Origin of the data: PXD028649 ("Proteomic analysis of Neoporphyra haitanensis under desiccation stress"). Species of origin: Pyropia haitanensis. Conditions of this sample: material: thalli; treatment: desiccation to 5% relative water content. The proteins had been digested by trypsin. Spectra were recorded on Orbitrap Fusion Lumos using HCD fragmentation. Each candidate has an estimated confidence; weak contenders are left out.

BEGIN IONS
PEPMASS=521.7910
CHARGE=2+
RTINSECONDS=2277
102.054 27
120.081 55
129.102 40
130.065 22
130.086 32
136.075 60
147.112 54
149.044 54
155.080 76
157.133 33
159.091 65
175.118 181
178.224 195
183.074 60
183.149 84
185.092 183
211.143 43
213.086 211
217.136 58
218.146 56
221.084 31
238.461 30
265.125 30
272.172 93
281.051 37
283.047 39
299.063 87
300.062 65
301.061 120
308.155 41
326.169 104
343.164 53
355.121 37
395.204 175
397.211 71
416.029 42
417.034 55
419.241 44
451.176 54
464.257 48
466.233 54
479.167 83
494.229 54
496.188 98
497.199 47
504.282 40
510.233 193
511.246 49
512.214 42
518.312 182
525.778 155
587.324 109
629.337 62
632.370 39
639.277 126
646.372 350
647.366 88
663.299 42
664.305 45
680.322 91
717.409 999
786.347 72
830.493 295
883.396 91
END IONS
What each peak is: 175.118 y1 +R; 419.241 y3 +ML; 518.312 y4 +V; 646.372 y5 +Q; 717.409 y6 +A; 830.493 y7 +I; 213.086 b2 +DP; 326.169 b3 +I; 397.211 b4 +A; 629.337 y5-NH3; 308.155 b3-H2O; 185.092 a2; 183.149 int PI-CO; 211.143 int PI
Likeliest peptide: DPIAQVMLR
Reliability: 99%
PTMs: none; Chemical formula: C45H79N13O13S; Bonds covered: 6 of 8; Source protein: Uncharacterized protein (I4F81_009731, A0ACC3CAP4); Location: 1176-1184